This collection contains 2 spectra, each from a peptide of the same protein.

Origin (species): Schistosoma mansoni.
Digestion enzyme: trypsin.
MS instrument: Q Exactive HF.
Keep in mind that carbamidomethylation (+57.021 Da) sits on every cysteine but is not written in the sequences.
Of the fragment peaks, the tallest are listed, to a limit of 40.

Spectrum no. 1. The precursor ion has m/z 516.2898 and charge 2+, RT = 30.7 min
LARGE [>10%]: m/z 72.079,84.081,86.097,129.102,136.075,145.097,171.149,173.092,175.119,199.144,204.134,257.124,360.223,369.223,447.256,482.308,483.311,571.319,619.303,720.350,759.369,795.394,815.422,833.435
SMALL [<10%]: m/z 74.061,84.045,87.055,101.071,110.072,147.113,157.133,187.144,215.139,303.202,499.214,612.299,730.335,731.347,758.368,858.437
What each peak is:
- 147.113: y1
- 204.134: y2
- 303.202: y3
- 360.223: y4
- 447.256: y5
- 619.303: y7
- 720.350: y8
- 833.435: y9
- 199.144: b2
- 129.102: y1-H2O
- 815.422: y9-H2O
- 171.149: a2
- 187.144: internal LT-CO
- 215.139: internal LT
- 72.079: V immonium
- 74.061: T immonium
- 84.081: K-NH3 immonium
- 86.097: L/I immonium
Potential peptides:
#1 VVLTGDSGVGK (confidence 99%)

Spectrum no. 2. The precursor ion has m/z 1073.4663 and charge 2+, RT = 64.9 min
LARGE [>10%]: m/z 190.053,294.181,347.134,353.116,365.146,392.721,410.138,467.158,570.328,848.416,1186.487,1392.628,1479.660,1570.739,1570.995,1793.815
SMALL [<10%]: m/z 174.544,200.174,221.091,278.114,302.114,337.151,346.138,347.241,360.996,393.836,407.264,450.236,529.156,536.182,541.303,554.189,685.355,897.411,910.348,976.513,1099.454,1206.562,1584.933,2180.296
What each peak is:
- 294.181: y2
- 407.264: y3
- 570.328: y4
- 685.355: y5
- 848.416: y6
- 976.513: y7
- 1206.562: y9
- 1392.628: y11
- 1479.660: y12
- 1793.815: y16
- 897.411: y16(2+)
- 190.053: b1
- 353.116: b2
- 410.138: b3
- 467.158: b4
- 554.189: b5
- 346.138: b3-CH4SO
- 536.182: b5-H2O
- 221.091: internal YG
- 278.114: internal YGG
- 365.146: internal YGGS
Potential peptides:
#1 (ac)-M(ox)YGGSISGEDDKYDYLFK (confidence 99%)

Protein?
Ras-related protein Rab-25 (A0AA82N7T2).

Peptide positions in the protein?
MYGGSISGEDDKYDYLFK (1-18), VVLTGDSGVGK (19-29).

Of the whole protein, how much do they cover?
Sequence coverage: 29/218 residues, 13%.